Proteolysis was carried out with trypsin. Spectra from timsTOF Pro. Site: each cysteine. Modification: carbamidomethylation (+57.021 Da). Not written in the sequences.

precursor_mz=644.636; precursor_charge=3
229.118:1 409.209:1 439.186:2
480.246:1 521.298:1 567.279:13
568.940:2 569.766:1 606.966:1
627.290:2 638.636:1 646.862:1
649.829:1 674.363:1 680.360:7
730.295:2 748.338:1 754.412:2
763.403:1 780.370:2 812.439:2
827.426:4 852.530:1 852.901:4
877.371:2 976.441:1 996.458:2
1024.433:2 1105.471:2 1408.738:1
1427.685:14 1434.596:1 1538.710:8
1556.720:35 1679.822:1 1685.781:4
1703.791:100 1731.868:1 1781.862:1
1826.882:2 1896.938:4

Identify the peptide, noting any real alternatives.
DLFEERGEEFLSAFDK
Conf.: 0.99

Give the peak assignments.
y14 1703.791, y13 1556.720, y12 1427.685, y5 567.279, y13-H2O 1538.710, y6 680.360, y7 827.426, y14-H2O 1685.781, b9 1105.471, b8 976.441, y3 409.209, y11^2 649.829, b2 229.118, p-H2O^3 638.636, y4 480.246

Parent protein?
Proline-rich coiled-coil 2B (Prrc2b, F8WHT3), residues 812 to 827.

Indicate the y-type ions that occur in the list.
y3, y4, y5, y6, y7, y11, y12, y13 and y14.